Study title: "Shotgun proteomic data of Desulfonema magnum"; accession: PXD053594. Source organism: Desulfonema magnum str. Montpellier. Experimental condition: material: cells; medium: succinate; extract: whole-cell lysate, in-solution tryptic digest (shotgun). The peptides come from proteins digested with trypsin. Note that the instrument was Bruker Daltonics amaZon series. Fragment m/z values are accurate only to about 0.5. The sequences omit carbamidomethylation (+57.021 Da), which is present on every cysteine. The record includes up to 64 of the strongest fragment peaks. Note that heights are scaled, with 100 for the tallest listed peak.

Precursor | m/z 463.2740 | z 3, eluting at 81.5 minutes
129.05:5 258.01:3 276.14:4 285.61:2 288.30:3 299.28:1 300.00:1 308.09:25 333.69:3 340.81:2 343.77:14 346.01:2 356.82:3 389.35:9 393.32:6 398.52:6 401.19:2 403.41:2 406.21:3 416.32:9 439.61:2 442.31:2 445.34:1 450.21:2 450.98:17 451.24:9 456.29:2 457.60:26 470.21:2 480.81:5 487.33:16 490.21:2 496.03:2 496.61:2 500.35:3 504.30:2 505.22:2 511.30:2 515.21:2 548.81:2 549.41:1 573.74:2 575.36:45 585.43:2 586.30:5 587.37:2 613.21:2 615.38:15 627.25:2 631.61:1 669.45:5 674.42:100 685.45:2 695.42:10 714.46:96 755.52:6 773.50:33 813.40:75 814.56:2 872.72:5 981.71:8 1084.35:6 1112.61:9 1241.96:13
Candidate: KSTVAQVVSVLEK
Probability correct: 0.99
Formula: C61H110N16O20 | Monoisotopic mass: 1386.8082 Da | Taxon: Desulfonema magnum
Ion assignments: 276.14 -> y2, 389.35 -> y3, 575.36 -> y5, 288.30 -> y5^2, 674.42 -> y6, 773.50 -> y7, 416.32 -> b4, 487.33 -> b5, 615.38 -> b6, 308.09 -> b6^2, 714.46 -> b7, 813.40 -> b8, 450.98 -> b9^2, 500.35 -> b10^2, 1112.61 -> b11, 129.05 -> y1-H2O, 755.52 -> y7-H2O, 457.60 -> precursor-H2O^3, 814.56 -> b8 M+1